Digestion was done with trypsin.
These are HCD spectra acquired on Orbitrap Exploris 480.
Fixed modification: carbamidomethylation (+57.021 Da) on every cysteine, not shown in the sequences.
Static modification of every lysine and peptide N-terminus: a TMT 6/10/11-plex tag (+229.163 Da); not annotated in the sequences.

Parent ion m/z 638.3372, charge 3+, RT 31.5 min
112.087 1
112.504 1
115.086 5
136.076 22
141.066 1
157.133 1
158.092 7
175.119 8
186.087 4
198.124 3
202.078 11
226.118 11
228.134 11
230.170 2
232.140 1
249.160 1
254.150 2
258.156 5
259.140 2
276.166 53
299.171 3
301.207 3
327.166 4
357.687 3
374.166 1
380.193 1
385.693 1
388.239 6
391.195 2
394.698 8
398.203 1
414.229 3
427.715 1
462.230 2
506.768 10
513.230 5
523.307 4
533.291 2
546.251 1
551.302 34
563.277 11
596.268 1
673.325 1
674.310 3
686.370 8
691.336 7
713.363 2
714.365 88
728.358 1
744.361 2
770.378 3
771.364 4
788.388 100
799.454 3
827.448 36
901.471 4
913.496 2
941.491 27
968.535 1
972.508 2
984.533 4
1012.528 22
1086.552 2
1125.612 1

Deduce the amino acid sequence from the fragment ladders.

The precursor has m/z 638.3372 and charge 3+, which gives a neutral mass of 1911.990 Da.

y ladder, starting at 19.018 for water plus a proton, read from the C-terminus:
y1 175.119: +156.101 = R
y2 276.166: +101.047 = T
y3 391.195: +115.029 = D
y4 462.230: +71.035 = A
y5 563.277: +101.047 = T
y6 691.336: +128.059 = Q
y7 788.388: +97.052 = P
y8 901.471: +113.083 = L/I
y9 972.508: +71.037 = A
y10 1086.552: +114.044 = N
Step from the final y ion to the whole peptide (MH+): 826.45 = an open gap

b ladder, starting at 1.007 for a proton, read from the N-terminus:
b1 301.207: +300.200 = A with the terminal +229.16
b2 388.239: +87.032 = S
b3 551.302: +163.063 = Y
b4 714.365: +163.063 = Y
b5 827.448: +113.083 = L/I
b6 941.491: +114.043 = N
b7 1012.528: +71.037 = A
b8 1125.612: +113.084 = L/I

The matching sequence is ASYYINAIPQTADTR, which has a calculated mass of 1911.989 Da. These steps cannot tell L from I.

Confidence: 99%
Fragment assignments:
y1 175.119
y2 276.166
y3 391.195
y4 462.230
y5 563.277
y6 691.336
y7 788.388
y7 2+ 394.698
y8 901.471
y9 972.508
y10 1086.552
b1 301.207
b2 388.239
b3 551.302
b4 714.365
b5 827.448
b6 941.491
b7 1012.528
b8 1125.612
y1-NH3 158.092
y2-H2O 258.156
y2-NH3 259.140
y3-NH3 374.166
y5-NH3 546.251
y6-H2O 673.325
y6-NH3 674.310
y7-H2O 770.378
y7-NH3 771.364
y7-H2O 2+ 385.693
b3-H2O 533.291
a3 523.307
a4 686.370
a5 799.454
a6 913.496
a7 984.533
internal-NA 186.087
internal-PQ-CO 198.124
internal-PQ 226.118
internal-IN 228.134
internal-INA 299.171
internal-PQT 327.166
internal-PQTA 398.203
internal-PQTAD 513.230
Imm-R-NH3 112.087
Imm-Y 136.076
cleaved tag 230.170